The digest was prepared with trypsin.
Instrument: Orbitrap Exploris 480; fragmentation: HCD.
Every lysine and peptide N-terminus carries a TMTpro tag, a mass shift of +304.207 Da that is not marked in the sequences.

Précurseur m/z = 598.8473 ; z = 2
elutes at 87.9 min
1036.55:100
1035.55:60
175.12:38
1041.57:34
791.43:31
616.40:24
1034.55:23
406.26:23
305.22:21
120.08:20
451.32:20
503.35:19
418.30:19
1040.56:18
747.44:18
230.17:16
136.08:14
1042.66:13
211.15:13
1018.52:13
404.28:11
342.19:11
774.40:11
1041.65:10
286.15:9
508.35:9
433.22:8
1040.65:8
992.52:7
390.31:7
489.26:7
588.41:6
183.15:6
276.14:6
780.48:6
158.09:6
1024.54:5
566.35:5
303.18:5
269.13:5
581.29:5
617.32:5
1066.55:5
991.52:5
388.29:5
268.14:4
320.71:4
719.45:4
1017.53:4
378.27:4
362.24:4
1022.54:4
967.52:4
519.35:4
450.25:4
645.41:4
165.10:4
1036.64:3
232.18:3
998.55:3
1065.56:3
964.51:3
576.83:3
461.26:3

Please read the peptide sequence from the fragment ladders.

A neutral mass of 1195.680 Da follows from the precursor at m/z 598.8473 with charge 2+.

Starting from water plus a proton (19.018), the y series reads from the C-terminus:
y1 175.12: +156.10 = R
y2 303.18: +128.06 = Q
y3 450.25: +147.07 = F
y4 581.29: +131.04 = M
y6 791.43: +210.14 = a gap (could be L/I + P, in either order)
From the last y ion to the whole peptide (MH+): 405.26 = T with the terminal +304.21

The b series is read from the N-terminus and starts from a proton (1.007):
b1 406.26: +405.25 = T with the terminal +304.21
b3 616.40: +210.14 = a gap (could be L/I + P, in either order)
b4 747.44: +131.04 = M
The gap from the last b ion to the whole peptide (MH+, less water) is 431.24, which corresponds to an unresolved gap

Together the steps give T<210.14>MFQR, with each open stretch written as its mass.

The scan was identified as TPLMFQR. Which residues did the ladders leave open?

PL weighs 210.137, for the gap of 210.14.
The whole peptide comes to 1195.671 Da, against 1195.680 measured.

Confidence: probable, 95%
Fragment ions:
| m/z | ion |
|---|---|
| 175.12 | y1 +R |
| 303.18 | y2 +Q |
| 450.25 | y3 +F |
| 581.29 | y4 +M |
| 791.43 | y6 +PL |
| 406.26 | b1 +T |
| 616.40 | b3 +PL |
| 747.44 | b4 +M |
| 158.09 | y1-NH3 |
| 286.15 | y2-NH3 |
| 433.22 | y3-NH3 |
| 774.40 | y6-NH3 |
| 378.27 | a1 |
| 588.41 | a3 |
| 719.45 | a4 |
| 342.19 | PLM internal |
| 489.26 | PLMF internal |
| 617.32 | PLMFQ internal |
| 120.08 | imm. F |
| 305.22 | cleaved tag |